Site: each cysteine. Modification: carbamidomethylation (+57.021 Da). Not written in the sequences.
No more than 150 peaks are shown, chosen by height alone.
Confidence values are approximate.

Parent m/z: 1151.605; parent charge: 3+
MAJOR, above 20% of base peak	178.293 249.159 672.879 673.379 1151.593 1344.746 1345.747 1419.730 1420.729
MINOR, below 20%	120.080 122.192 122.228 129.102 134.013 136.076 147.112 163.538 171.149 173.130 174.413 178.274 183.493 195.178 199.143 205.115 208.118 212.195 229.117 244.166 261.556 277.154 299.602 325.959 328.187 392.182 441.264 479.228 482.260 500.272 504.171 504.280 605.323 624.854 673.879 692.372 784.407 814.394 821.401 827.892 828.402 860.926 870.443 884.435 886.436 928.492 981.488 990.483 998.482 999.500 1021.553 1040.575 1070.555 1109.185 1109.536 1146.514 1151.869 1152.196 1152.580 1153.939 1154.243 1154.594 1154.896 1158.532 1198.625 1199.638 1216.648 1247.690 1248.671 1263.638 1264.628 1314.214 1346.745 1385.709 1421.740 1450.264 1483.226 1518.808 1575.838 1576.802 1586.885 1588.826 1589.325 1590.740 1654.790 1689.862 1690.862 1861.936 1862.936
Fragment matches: 147.112 -> y1, 1247.690 -> y11, 1344.746 -> y12, 672.879 -> y12^2, 1586.885 -> y14, 1588.826 -> y28^2, 277.154 -> b2, 392.182 -> b3, 1654.790 -> b14, 827.892 -> b14^2, 884.435 -> b15^2, 998.482 -> b17^2, 129.102 -> y1-18, 249.159 -> a2, 328.187 -> internal-DIV, 120.080 -> Imm-F, 136.076 -> Imm-Y, 673.379 -> y12^2 iso1, 673.879 -> y12^2 iso2, 1345.747 -> y12 iso1, 1346.745 -> y12 iso2, 1589.325 -> y28^2 iso1
Suggested sequence: YIDYGNTEILNRSDIVEIPPELQFSSIAKK (confidence 0.90)
Molecular formula: C156H246N38O50 | Calculated mass: 3451.7875 Da | Share of listed intensity explained: 44% | Backbone bonds with an ion: 9 of 29 | Protein: Serine/threonine-protein kinase 31 (Stk31, Q99MW1) | Location: 113-142 | Protein's organism: Mus musculus

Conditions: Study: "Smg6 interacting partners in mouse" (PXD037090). The sample derives from Mus musculus. Recorded for this sample: material: chromatoid body from testis; genotype: control (Smg6 floxed, Ngn3-Cre negative); extract: DDX4 immunoprecipitation (chromatoid body isolation). Proteolytic enzyme: trypsin. Instrument: LTQ Orbitrap Elite, HCD.